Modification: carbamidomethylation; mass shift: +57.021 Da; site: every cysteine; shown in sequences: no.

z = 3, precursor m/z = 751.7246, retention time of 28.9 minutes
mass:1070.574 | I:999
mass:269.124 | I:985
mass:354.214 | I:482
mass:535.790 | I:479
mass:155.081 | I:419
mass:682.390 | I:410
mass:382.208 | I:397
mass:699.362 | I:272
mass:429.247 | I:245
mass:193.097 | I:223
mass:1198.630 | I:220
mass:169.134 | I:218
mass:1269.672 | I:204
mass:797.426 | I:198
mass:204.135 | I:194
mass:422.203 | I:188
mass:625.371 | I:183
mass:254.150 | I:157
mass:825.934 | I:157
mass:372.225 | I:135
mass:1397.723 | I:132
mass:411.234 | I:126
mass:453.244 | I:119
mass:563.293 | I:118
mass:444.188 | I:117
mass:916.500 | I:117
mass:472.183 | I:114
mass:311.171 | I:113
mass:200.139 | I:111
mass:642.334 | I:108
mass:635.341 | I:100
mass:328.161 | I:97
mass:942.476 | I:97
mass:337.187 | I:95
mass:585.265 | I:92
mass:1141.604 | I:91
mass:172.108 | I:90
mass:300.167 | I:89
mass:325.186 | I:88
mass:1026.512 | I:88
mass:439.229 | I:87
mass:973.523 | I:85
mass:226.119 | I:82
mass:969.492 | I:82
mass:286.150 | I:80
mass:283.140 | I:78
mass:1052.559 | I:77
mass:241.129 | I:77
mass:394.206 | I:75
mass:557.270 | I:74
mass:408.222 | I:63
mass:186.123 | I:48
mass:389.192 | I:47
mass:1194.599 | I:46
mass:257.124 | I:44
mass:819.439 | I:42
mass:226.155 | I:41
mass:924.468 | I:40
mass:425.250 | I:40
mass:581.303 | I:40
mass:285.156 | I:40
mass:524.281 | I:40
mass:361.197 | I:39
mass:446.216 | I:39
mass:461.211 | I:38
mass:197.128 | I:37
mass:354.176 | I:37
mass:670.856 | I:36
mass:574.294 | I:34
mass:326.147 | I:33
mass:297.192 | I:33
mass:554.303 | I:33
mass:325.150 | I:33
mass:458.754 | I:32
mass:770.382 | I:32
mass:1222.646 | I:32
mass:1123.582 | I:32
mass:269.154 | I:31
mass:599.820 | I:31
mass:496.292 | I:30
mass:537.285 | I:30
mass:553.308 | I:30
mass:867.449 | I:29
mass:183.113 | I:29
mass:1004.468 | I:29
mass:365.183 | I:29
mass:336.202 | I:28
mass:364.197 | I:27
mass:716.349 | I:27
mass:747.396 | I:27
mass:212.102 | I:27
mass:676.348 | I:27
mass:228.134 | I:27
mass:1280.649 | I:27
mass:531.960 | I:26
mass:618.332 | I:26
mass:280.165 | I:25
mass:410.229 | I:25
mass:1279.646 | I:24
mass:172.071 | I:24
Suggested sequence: GYPGNIGPVGAAGAPGPHGPVGPAGK at M+1
Chance of being right: 0.90
PTMs: none
Chemical formula: C101H154N30O29
Theoretical neutral mass: 2251.1498 Da
Taxon: Homo sapiens
Precursor neutral mass: 2252.152 Da (M+1 peak)
Stretches of unproven order: G1-I6, P8-V9, P20-V21, P23-A24, G25-K26
Matched peaks: internal-PG 155.081 | internal-PV-CO 169.134 | internal-GN 172.071 | y2-H2O 186.123 | a2 193.097 | internal-PV 197.128 | internal-NI-CO 200.139 | y2 204.135 | internal-GAP 226.119 | internal-NI 228.134 | internal-GPV 254.150 | internal-GAAG 257.124 | internal-PGN 269.124 | internal-GAPG 283.140 | internal-GNI 285.156 | internal-GPVG 311.171 | internal-PVGA 325.186 | y4-H2O 354.214 | y4 372.225 | internal-PGNI 382.208 | internal-PGPH 389.192 | y9++ 410.229 | y5 429.247 | internal-PGNIG 439.229 | internal-PGPHG 446.216 | internal-PVGAAG 453.244 | y10++ 458.754 | b5-NH3 472.183 | y12++ 535.790 | b6-NH3 585.265 | y14++ 599.820 | y7 625.371 | y15++ 635.341 | y16++ 670.856 | y8 682.390 | y17++ 699.362 | y19++ 797.426 | y9 819.439 | y20++ 825.934 | y10 916.500 | y11 973.523 | y12 1070.574 | y13 1141.604 | y14 1198.630 | y15 1269.672 | b15 1279.646 | b15 iso1 1280.649 | y17 1397.723

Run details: The sample derives from Homo sapiens. Sample details: strain: primary adipose-derived stem cells; medium: StemPro E8 serum- and albumin-free medium; time: 24 h preconditioning; method: nanoUPLC C18 reversed phase, Q Exactive Plus, positive mode, label-free. Proteolytic enzyme: trypsin. Peptides were fragmented with HCD.